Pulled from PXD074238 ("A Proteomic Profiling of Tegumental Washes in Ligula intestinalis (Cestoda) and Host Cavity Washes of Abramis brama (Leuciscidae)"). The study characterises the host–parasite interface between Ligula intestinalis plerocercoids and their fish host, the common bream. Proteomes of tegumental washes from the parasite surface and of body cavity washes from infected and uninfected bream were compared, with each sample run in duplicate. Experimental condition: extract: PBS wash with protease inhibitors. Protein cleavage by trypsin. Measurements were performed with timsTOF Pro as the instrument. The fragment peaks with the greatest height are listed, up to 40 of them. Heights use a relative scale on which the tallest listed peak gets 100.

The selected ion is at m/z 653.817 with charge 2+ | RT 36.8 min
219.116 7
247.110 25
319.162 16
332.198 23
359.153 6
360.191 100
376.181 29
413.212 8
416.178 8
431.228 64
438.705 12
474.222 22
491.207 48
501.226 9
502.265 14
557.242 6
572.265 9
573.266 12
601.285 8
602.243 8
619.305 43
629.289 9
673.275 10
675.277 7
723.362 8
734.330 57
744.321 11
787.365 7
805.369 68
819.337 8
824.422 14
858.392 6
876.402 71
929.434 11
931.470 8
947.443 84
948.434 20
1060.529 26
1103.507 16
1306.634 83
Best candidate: [+27.9949]-AFLAAADKDGDGK (confidence 90%)
PTMs: formylation on the N-terminus; Explained intensity: 86%; Bonds covered: 10 of 12; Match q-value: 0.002; Precursor neutral mass: 1305.619 Da; Stretches of unproven order: A1-F2, G12-K13
Fragment annotation: a2 at 219.116, b2 at 247.110, y3 at 319.162, a3 at 332.198, y4-NH3 at 359.153, b3 at 360.191, y4 at 376.181, b4-H2O at 413.212, int. DKDG at 416.178, b4 at 431.228, y9^2+ at 438.705, y10^2+ at 474.222, y5 at 491.207, b5 at 502.265, y6-H2O at 601.285, y6 at 619.305, y7 at 734.330, y8-H2O at 787.365, y8 at 805.369, y9-H2O at 858.392, y9 at 876.402, y10-H2O at 929.434, y10 at 947.443, y11 at 1060.529, b11 at 1103.507, prec at 1306.634